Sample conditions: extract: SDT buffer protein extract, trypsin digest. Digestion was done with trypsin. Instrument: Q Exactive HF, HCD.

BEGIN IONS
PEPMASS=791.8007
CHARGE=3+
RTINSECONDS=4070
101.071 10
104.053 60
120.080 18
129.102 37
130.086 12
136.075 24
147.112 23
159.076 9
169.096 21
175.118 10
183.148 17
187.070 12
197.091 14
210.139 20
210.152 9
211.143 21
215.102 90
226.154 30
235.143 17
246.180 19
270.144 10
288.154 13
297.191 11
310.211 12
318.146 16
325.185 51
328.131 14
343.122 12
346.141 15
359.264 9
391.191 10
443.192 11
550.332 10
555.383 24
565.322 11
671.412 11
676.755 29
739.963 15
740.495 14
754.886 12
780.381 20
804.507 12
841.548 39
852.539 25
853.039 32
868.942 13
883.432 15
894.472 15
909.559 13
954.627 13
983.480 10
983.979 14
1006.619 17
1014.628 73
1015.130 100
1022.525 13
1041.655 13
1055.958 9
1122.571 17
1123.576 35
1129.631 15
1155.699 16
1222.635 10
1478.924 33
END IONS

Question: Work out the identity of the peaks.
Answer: 147.112 -> y1 +K; 246.180 -> y2 +V; 359.264 -> y3 +I; 555.383 -> y5 +PV; 740.495 -> y7 +GK; 841.548 -> y8 +T; 954.627 -> y9 +L; 1041.655 -> y10 +S; 1155.699 -> y11 +N; 1478.924 -> y14 +PLL; 739.963 -> y14 2+; 852.539 -> y16 2+ +PK; 909.559 -> y17 2+ +N; 1014.628 -> y19 2+ +PL; 676.755 -> y19 3+; 215.102 -> b2 +(+42.01)-AT; 346.141 -> b3 +M; 443.192 -> b4 +P; 129.102 -> y1-H2O; 130.086 -> y1-NH3; 197.091 -> b2-H2O; 328.131 -> b3-H2O; 318.146 -> a3; 159.076 -> int(TG); 183.148 -> int(PL-CO); 211.143 -> int(PL); 226.154 -> int(PK); 310.211 -> int(PVI); 325.185 -> int(PLN); 550.332 -> int(PLNPK); 104.053 -> imm. M; 853.039 -> y16 2+ iso1; 1015.130 -> y19 2+ iso1

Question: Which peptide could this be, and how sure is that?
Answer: (+42.01)-ATMPLNPKPLLNSLTGKPVIVK (99%)